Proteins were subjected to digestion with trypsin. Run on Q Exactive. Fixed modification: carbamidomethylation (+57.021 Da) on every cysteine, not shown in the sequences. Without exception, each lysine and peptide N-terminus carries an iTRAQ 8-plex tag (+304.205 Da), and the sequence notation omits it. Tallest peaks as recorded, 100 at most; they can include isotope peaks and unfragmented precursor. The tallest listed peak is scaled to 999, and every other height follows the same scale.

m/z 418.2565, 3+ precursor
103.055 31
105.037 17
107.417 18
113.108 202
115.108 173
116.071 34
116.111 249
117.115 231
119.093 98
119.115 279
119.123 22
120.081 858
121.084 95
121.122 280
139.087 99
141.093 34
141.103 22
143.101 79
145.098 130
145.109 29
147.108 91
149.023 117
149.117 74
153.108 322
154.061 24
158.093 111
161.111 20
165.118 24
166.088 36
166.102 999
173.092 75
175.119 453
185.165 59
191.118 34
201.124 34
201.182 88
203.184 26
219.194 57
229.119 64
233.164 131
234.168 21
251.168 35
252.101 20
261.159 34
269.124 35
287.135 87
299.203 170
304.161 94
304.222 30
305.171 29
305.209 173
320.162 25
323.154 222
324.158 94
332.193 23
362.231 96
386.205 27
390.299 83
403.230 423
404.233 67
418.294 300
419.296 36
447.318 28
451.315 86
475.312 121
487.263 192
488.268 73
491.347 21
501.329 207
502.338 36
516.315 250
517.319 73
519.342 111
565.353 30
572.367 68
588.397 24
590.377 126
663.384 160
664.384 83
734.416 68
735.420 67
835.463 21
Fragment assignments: 175.119: y1 | 403.230: y3 | 121.122: reporter ion | 119.115: reporter ion | 516.315: y4 | 116.111: reporter ion | 117.115: reporter ion | 501.329: b2-H2O | 113.108: reporter ion | 115.108: reporter ion | 305.209: whole tag | 663.384: y5 | 590.377: b3 | 158.093: y1-NH3 | 519.342: b2 | 304.161: y2 | 287.135: y2-NH3 | 390.299: a1 | 664.384: y5 iso1 | 517.319: y4 iso1 | 572.367: b3-H2O | 734.416: y6 | 404.233: y3 iso1 | 386.205: y3-NH3 | 320.162: int. TAF | 332.193: y5^2+ | 835.463: y7 | 491.347: a2
Likeliest peptide: ITAFIVER - 0.99
Modified residues: only the fixed ones | Formula: C51[13C]7H97N14[15N]O15 | Error: -1.4 ppm | Bond coverage: 7 of 7 | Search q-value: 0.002 | Order not shown by the fragments: none